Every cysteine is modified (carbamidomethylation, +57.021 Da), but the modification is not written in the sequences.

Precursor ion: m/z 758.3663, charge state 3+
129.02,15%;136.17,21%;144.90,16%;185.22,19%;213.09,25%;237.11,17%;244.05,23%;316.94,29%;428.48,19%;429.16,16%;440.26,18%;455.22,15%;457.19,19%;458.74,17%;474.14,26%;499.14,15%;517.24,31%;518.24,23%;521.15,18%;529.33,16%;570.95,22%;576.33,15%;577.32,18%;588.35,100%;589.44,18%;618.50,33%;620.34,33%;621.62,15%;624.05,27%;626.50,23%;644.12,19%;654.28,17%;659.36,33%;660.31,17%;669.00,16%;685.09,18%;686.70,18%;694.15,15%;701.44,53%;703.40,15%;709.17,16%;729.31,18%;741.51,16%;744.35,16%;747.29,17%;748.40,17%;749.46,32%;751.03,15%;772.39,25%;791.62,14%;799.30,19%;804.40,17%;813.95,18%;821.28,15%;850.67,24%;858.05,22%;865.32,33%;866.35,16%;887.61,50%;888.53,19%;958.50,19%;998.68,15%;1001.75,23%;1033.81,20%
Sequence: VHFTAM(+15.99)TPDPTTADALAEAAAR
Match probability: 0.99
Modifications: oxidation on M6; Calculated monoisotopic mass: 2272.0794 Da; Mass error: -1.0 ppm; Cleavages seen: 9 of 21; Measured neutral mass: 2272.077 Da; Residues whose order the peaks leave open: V1-H2, F3-M6, P8-T12, E18-R22
Marked peaks:
517.24 y5
588.35 y6
701.44 y7
772.39 y8
887.61 y9
958.50 y10
237.11 b2
703.40 b6
804.40 b7
694.15 b13++
620.34 y13-H2O++
589.44 y6 isotope
888.53 y9 isotope

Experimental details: Species in the dataset: Rhizobium sp. Leaf68 and Sphingomonas sp. Leaf257. Enzymatic digestion was performed using trypsin. The peptide ions were fragmented by HCD; the mass spectrometer was Orbitrap Fusion. Expect fragment mass errors of up to 0.5 m/z.